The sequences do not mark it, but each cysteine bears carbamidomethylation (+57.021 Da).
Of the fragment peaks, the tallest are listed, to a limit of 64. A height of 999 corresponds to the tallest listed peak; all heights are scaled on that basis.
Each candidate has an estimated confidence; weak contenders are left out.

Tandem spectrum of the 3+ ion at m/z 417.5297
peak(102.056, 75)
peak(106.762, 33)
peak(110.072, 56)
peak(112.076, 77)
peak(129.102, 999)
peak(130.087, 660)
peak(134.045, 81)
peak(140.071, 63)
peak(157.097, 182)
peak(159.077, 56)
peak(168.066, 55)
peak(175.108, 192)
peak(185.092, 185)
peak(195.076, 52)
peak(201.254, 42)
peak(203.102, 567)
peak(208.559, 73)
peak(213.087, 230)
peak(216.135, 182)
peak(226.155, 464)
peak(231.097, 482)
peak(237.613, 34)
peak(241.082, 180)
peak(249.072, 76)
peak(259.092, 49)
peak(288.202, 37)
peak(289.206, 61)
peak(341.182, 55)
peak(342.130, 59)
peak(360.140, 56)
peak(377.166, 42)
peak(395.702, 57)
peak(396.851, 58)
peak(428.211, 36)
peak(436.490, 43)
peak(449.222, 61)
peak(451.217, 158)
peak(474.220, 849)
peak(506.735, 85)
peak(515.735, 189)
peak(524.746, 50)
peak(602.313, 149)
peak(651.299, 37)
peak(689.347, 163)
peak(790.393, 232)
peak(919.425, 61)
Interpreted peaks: y1 +D = 134.045; y2 +D = 249.072; y3 +K = 377.166; y4 +P = 474.220; y4++ = 237.613; y5 +K = 602.313; y6 +S = 689.347; y7 +T = 790.393; y7++ = 395.702; y9++ +EE = 524.746; b2 +TT = 203.102; y3-NH3 = 360.140; y8-H2O++ = 451.217; y9-H2O++ = 515.735; b2-H2O = 185.092; a2 = 175.108; internal-TE-H2O = 213.087; internal-SK = 216.135; internal-KP = 226.155; internal-TE = 231.097; internal-EE-H2O = 241.082; internal-EE = 259.092; internal-PKD = 341.182; immonium E = 102.056
Peptide: TTEETSKPKDD (0.99)
Modifications: none
Elemental formula: C50H83N13O24
Mass error: -0.1 ppm
Matched intensity: 62%
Backbone bonds with an ion: 8 of 10
From protein: Calpastatin (CAST, P20810)
Order taken from the database: none

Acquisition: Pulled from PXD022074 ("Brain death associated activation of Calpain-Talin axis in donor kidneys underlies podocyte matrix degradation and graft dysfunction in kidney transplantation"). Sample source (organism): Homo sapiens. Enzyme: trypsin. The instrument in this experiment was Q Exactive HF.